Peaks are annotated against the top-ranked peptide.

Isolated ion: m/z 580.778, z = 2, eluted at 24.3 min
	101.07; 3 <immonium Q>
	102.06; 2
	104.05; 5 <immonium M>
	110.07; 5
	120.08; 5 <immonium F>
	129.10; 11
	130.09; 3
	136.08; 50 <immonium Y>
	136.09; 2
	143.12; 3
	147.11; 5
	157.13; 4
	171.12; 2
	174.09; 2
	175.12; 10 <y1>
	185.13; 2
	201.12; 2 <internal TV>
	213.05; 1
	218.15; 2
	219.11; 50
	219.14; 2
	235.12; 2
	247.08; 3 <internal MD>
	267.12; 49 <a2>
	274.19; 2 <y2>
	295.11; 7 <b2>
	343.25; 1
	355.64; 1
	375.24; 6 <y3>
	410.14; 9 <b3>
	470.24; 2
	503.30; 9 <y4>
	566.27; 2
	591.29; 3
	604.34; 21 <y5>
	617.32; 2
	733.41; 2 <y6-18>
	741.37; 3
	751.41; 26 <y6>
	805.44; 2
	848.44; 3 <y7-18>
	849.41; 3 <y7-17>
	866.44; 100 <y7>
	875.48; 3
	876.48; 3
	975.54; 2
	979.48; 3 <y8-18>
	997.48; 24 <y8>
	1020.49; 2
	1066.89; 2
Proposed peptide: YMDFTQTVR
Confidence in the match: 99%
Not ruled out: -
Modifications: none | Molecular formula: C51H77N13O16S | Backbone bonds with an ion: 8 of 8 | Precursor neutral mass: 1159.541 Da | Stretches of unproven order: none

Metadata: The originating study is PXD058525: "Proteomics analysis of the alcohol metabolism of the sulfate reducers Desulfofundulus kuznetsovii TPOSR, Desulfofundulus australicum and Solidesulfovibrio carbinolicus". Experimental condition: material: cells; genotype: wild type; treatment: electron donor: ethanol; dose: 20 mM; medium: sulfate basal medium with cobalt and vitamin B12; time: mid-exponential phase. Proteins were digested with trypsin. Setup: Orbitrap Exploris 480, HCD.